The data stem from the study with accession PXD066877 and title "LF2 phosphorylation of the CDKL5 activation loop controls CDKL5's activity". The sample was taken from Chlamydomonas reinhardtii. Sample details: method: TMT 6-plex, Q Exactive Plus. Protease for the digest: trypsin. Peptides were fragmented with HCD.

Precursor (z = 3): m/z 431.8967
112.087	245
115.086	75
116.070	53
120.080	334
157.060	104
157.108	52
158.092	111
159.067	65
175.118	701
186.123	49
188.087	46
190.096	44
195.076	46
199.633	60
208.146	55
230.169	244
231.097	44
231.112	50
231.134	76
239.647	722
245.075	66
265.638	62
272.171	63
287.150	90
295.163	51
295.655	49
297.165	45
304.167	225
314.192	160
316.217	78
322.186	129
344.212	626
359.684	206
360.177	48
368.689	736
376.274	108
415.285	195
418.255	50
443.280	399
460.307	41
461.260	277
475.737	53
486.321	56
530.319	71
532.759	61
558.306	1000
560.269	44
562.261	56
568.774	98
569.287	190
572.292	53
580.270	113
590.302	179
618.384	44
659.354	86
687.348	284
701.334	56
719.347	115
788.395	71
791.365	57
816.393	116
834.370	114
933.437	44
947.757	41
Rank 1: (tmt)-NVDEEFRR
P(correct): 0.99
Chemical formula: C52[13C]4H89N16[15N]O18 | Mass error: +0.5 ppm | Bond coverage: 6 of 7 | Precursor neutral mass: 1292.668 Da
Ions assigned:
112.087 → R-NH3 immonium
120.080 → F immonium
157.108 → y1-H2O
158.092 → y1-NH3
175.118 → y1
230.169 → whole tag
231.134 → y3-NH3++
239.647 → y3++
245.075 → int. DE
295.163 → y4-H2O++
295.655 → y4-NH3++
304.167 → y4++
314.192 → y2-NH3
316.217 → a1
344.212 → b1
359.684 → y5-H2O++
360.177 → y5-NH3++
368.689 → y5++
415.285 → a2
443.280 → b2
461.260 → y3-NH3
475.737 → y7++
558.306 → b3
562.261 → int. EEFR
590.302 → y4-NH3
659.354 → a4
687.348 → b4
719.347 → y5-NH3
788.395 → a5
816.393 → b5
834.370 → y6-NH3
933.437 → y7-NH3